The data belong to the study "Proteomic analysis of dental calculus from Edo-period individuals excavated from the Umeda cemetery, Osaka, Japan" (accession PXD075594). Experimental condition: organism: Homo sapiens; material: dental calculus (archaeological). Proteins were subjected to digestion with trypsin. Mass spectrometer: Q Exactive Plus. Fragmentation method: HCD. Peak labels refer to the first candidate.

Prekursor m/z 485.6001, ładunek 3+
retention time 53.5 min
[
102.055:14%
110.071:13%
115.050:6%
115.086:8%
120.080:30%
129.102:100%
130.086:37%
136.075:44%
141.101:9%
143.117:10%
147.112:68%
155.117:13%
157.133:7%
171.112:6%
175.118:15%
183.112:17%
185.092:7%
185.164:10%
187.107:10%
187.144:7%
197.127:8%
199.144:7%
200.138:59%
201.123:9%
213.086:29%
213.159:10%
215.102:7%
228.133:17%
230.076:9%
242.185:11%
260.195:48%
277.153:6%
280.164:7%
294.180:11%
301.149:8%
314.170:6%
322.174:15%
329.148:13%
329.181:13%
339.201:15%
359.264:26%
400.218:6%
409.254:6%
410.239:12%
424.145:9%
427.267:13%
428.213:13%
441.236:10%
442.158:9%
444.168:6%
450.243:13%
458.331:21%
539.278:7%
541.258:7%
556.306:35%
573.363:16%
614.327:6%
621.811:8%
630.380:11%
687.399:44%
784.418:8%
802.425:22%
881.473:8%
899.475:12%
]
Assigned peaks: 147.11 y_1 +K, 260.20 y_2 +L, 359.26 y_3 +V, 458.33 y_4 +V, 573.36 y_5 +D, 630.38 y_6 +G, 687.40 y_7 +G, 802.43 y_8 +D, 899.48 y_9 +P, 450.24 y_9++, 614.33 y_12++ +KAE, 228.13 b_2 +NL, 427.27 b_4 +KA, 556.31 b_5 +E, 129.10 y_1-H2O, 130.09 y_1-NH3, 242.19 y_2-H2O, 784.42 y_8-H2O, 881.47 y_9-H2O, 441.24 y_9-H2O++, 339.20 b_3-NH3, 409.25 b_4-H2O, 410.24 b_4-NH3, 539.28 b_5-NH3, 200.14 a_2, 115.05 internal GG, 185.09 internal PD-CO, 185.16 internal VL-CO, 187.11 internal DV-CO, 199.14 internal VV, 213.09 internal PD, 213.16 internal VL, 215.10 internal DV, 230.08 internal DGG, 314.17 internal DVV, 329.18 internal KAE, 442.16 internal PDGGD, 102.06 imm. E
Peptide: NLKAEPDGGDVVLK (confidence 0.99)
Backbone bonds with an ion: 11 of 13; Observed mass: 1453.778 Da; Order taken from the database: N1-L2, K3-A4